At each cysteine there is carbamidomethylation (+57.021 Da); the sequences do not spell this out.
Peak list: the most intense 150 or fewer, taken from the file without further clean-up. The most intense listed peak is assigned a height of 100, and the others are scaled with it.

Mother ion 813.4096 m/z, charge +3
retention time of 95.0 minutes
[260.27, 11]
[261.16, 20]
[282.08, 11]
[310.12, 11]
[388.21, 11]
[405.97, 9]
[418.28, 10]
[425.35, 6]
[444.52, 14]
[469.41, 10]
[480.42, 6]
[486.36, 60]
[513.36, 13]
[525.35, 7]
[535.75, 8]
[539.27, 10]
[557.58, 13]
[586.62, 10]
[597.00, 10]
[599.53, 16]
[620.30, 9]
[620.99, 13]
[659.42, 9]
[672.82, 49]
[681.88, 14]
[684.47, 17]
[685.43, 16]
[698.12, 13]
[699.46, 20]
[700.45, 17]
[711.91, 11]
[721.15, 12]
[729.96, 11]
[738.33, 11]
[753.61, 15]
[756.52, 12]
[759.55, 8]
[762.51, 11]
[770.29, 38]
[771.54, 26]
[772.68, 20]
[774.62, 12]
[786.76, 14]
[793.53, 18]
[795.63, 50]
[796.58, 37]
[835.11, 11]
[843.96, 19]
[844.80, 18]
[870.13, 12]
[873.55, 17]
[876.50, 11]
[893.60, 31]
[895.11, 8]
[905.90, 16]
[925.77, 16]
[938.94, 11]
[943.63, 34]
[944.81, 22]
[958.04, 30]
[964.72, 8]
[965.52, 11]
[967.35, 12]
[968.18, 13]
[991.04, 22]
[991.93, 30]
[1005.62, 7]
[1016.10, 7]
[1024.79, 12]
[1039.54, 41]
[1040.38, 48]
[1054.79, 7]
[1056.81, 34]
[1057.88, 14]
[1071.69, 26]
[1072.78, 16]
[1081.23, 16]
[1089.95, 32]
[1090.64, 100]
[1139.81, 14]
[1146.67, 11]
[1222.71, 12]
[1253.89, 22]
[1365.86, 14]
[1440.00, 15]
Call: MQTYEVDLNKCGPMVLDALIK (99%)
Chemical formula: C106H176N26O33S3; Calculated monoisotopic mass: 2437.2055 Da; Explained intensity: 24%; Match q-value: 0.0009; Organism: Mus musculus; Neutral mass: 2437.207 Da; Residues whose order the peaks leave open: M1-T3, N9-K10, G12-D17, A18-I20
Explained peaks:
y2 or b2 260.27
y4 444.52
y6 or y12²⁺ 672.82
y13²⁺ 729.96
y7-H2O 753.61
y14²⁺ 786.76
y15²⁺ 843.96
y16²⁺ 893.60
y17²⁺ 958.04
b18-H2O²⁺ 1024.79
y18²⁺ 1039.54
y10 1056.81
y10+i 1057.88
b19-H2O²⁺ or y19-H2O²⁺ 1081.23
b19²⁺ or y19²⁺ 1089.95
b20²⁺ 1146.67
b10 1222.71

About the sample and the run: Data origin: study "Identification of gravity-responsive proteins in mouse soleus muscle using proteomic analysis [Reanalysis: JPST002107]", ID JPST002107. The analysed material came from Mus musculus. Sample details: strain: C57BL/6J; material: soleus muscle; treatment: spaceflight. enzyme=trypsin. MS/MS acquired on LTQ Orbitrap Elite. The fragment scans are low resolution (about ±0.5 m/z).